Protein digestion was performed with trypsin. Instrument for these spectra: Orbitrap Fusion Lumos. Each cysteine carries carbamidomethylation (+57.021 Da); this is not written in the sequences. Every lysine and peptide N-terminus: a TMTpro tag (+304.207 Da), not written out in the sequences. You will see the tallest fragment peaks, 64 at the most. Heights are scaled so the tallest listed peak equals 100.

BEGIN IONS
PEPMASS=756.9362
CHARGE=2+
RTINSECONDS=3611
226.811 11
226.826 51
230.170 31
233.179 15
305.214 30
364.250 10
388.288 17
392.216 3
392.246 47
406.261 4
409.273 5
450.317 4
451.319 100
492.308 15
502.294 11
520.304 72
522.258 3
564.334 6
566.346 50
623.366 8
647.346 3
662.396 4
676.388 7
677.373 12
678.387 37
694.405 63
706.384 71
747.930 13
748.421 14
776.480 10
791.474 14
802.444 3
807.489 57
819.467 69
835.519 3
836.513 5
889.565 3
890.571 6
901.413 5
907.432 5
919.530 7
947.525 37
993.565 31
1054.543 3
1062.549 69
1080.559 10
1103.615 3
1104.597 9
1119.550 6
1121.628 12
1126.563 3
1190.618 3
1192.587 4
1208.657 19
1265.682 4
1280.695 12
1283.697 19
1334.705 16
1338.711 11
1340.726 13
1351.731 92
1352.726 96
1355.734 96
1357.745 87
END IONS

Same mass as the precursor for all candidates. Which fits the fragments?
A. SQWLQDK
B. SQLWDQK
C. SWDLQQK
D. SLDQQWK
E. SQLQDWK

Answer: A (SQWLQDK). b and y ions matched to peaks: 12 for A, 8 for B, 4 for C, 5 for D and 6 for E.

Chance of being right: 99%
Peak annotations: [(305.21, "intact tag"), (364.25, "a1"), (392.25, "b1"), (451.32, "y1"), (492.31, "a2"), (502.29, "b2-H2O"), (520.30, "b2"), (566.35, "y2"), (676.39, "y3-H2O"), (677.37, "y3-NH3"), (678.39, "a3"), (694.41, "y3"), (706.38, "b3"), (747.93, "prec-H2O^2"), (748.42, "prec-NH3^2"), (791.47, "a4"), (802.44, "b4-NH3"), (807.49, "y4"), (819.47, "b4"), (919.53, "a5"), (947.53, "b5"), (993.57, "y5"), (1062.55, "b6"), (1103.62, "y6-H2O"), (1104.60, "y6-NH3"), (1121.63, "y6")]
Probable second peptide in the scan: TGTIVIGDK (2+), giving b3 564.33, y3 623.37, b5 776.48, y5 835.52, b6 889.57